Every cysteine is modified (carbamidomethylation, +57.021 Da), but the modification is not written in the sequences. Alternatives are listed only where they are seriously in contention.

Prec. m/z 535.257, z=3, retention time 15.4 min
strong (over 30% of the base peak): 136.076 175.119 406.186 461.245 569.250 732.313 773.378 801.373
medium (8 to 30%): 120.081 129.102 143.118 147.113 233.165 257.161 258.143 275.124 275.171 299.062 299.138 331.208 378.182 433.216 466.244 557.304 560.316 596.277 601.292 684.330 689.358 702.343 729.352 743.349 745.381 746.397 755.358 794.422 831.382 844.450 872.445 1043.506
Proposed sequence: LRSEDTAVYYCAR (confidence 99%)
Modified residues: only the fixed ones | Chemical formula: C68H106N20O23S | Calculated monoisotopic mass: 1602.7460 Da | Matched intensity: 53% | Bond coverage: 7 of 12 | Neutral mass: 1602.749 Da
Assignments: 136.076 Imm-Y, 175.119 y1, 406.186 y3, 569.250 y4, 601.292 b5, 684.330 b6-H2O, 702.343 b6, 732.313 y5, 745.381 a7, 773.378 b7, 831.382 y6, 844.450 a8, 872.445 b8

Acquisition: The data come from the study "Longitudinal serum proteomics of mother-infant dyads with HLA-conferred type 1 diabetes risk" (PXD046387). Source species: Homo sapiens. Experimental condition: material: cord blood serum; clinical group: HLA-conferred type 1 diabetes risk; time: birth. Digestion: trypsin. Spectra from Q Exactive HF, fragmentation method HCD.